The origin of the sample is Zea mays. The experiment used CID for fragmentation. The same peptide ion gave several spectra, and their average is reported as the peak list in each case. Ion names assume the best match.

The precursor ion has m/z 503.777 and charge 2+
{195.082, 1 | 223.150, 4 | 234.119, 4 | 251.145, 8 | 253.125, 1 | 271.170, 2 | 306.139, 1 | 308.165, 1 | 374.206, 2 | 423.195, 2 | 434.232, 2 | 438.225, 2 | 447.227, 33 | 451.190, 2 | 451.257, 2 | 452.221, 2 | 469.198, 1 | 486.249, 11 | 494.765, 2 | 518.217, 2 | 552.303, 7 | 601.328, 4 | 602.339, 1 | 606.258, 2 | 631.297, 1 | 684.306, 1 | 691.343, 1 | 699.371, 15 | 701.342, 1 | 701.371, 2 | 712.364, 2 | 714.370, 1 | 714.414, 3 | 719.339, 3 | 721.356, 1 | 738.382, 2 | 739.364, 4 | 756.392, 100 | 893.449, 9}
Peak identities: HG internal 195.082, a2 223.150, b2 251.145, y2-17 271.170, GFT internal 306.139, b3 308.165, y3-17 434.232, y7-18^2+ 438.225, y7^2+ 447.227, y3 451.257, GFTY internal 469.198, precursor-18^2+ 494.765, y4 552.303, a6 691.343, y5 699.371, b6 719.339, y6-18 738.382, y6-17 739.364, y6 756.392, y7 893.449
Candidates, best first:
* LHGFTYLR (almost certain, 99%)
PTMs: none
Chemical formula: C48H71N13O11
Share of listed intensity explained: 81%
Cleavages seen: 6 of 7
From protein: Beta-amylase (BMY1, P55005)
Residues: 411-418
Species: Zea mays